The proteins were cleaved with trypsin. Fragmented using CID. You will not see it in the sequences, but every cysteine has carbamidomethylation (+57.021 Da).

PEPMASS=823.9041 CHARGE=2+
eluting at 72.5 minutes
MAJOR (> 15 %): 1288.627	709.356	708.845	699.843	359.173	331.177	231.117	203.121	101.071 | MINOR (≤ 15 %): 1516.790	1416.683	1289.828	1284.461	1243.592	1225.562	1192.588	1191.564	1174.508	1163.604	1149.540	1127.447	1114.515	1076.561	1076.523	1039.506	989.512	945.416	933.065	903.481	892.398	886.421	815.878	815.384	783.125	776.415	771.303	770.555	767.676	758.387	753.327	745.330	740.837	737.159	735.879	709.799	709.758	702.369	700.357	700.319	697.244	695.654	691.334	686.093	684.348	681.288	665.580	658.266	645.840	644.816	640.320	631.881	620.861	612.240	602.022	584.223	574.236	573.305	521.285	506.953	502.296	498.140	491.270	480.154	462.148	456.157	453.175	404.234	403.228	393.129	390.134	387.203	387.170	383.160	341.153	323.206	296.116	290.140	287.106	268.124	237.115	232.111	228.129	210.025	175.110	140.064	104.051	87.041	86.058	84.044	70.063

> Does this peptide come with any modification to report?
None.

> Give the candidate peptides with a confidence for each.
- MVQPDSSSLAEVLDR: 99%

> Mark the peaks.
70.06 is imm. P, 84.04 is imm. E-H2O, 101.07 is imm. Q, 104.05 is imm. M, 203.12 is a2, 231.12 is b2, 290.14 is y2, 331.18 is a3, 359.17 is b3, 403.23 is y3, 502.30 is y4, 644.82 is y12²⁺, 699.84 is y13-H2O²⁺, 700.32 is y13-NH3²⁺, 702.37 is y6, 708.85 is y13²⁺, 745.33 is b7, 758.39 is y14²⁺, 815.38 is precursor-NH3²⁺, 945.42 is b9, 989.51 is y9, 1076.56 is y10, 1191.56 is y11, 1288.63 is y12, 1416.68 is y13

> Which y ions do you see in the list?
y2, y3, y4, y6, y9, y10, y11, y12, y13 and y14.

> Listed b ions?
b2, b3, b7 and b9.